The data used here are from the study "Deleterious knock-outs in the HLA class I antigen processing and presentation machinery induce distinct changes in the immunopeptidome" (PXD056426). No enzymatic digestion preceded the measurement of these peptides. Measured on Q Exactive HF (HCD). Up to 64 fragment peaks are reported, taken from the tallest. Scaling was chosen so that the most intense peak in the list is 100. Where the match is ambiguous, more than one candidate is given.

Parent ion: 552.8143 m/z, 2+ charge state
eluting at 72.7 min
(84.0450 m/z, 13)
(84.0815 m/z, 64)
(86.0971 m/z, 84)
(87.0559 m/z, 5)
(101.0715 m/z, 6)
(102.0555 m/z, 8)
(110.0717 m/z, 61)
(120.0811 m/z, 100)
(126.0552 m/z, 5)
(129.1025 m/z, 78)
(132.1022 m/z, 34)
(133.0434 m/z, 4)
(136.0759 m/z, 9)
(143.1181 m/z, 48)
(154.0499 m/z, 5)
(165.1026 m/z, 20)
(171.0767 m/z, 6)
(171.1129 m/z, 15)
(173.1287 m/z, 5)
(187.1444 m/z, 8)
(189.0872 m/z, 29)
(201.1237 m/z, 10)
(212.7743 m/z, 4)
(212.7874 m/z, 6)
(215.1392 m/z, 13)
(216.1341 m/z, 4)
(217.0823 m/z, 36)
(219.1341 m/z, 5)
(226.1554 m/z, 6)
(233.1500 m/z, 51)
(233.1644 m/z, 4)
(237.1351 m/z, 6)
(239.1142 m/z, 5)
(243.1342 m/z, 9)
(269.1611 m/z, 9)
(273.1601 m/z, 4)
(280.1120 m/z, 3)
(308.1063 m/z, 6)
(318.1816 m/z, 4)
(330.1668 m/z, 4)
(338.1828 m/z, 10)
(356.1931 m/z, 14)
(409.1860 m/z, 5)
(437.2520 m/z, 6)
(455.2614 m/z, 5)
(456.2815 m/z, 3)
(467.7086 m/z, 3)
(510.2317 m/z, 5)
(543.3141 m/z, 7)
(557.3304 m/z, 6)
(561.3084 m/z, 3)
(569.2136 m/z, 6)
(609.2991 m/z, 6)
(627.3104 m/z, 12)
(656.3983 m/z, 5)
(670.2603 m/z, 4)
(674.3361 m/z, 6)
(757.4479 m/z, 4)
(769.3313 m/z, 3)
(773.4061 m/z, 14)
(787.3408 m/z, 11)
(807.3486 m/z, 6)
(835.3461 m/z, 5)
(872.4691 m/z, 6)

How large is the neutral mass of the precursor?
The neutral mass is 1103.614 Da, from (m/z − 1.00728) × 2.

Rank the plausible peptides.
  SELSKEVVTL (0.99)

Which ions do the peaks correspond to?
132.1022 y1+ | 233.1500 y2+ | 217.0823 b2+ | 330.1668 b3+ | 674.3361 b6+ | 773.4061 b7+ | 872.4691 b8+ | 215.1392 y2-H2O+ | 757.4479 y7-H2O+ | 189.0872 a2+ | 456.2815 internal KEVV | 84.0450 imm(E-H2O) | 84.0815 imm(K-NH3) | 86.0971 imm(L/I) | 102.0555 imm(E)